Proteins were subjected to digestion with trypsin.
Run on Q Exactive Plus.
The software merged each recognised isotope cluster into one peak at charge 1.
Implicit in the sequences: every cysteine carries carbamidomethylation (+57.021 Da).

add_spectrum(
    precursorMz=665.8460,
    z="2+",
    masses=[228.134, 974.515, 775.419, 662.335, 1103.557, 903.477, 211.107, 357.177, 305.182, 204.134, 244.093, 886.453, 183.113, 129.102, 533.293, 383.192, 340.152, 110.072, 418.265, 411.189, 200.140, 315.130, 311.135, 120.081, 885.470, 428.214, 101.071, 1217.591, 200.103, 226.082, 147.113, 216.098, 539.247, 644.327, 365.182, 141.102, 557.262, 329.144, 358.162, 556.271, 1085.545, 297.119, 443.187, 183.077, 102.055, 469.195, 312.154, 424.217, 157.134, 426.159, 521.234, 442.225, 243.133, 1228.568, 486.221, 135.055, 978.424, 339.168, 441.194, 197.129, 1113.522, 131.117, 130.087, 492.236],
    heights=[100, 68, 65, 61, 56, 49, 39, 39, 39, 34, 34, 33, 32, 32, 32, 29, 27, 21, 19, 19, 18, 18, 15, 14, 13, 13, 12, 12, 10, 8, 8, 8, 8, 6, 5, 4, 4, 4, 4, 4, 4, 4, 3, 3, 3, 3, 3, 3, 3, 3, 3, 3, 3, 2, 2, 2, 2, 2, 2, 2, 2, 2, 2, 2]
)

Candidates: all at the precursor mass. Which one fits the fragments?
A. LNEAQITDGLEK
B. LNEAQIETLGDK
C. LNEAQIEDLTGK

Result: C, LNEAQIEDLTGK.

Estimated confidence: confident
Fragment matches:
147.113	y1
204.134	y2
305.182	y3
418.265	y4
533.293	y5
662.335	y6
775.419	y7
903.477	y8
974.515	y9
1103.557	y10
1217.591	y11
228.134	b2
357.177	b3
428.214	b4
556.271	b5
129.102	y1-H2O
130.087	y1-NH3
644.327	y6-H2O
885.470	y8-H2O
886.453	y8-NH3
1085.545	y10-H2O
211.107	b2-NH3
339.168	b3-H2O
340.152	b3-NH3
411.189	b4-NH3
539.247	b5-NH3
200.140	a2
200.103	int(AQ)
216.098	int(NE-CO)
226.082	int(NE-H2O)
243.133	int(IE)
244.093	int(NE)
297.119	int(NEA-H2O)
311.135	int(EAQ-H2O)
315.130	int(NEA)
329.144	int(EAQ)
358.162	int(IED)
443.187	int(NEAQ)
486.221	int(QIED)
101.071	imm. Q
102.055	imm. E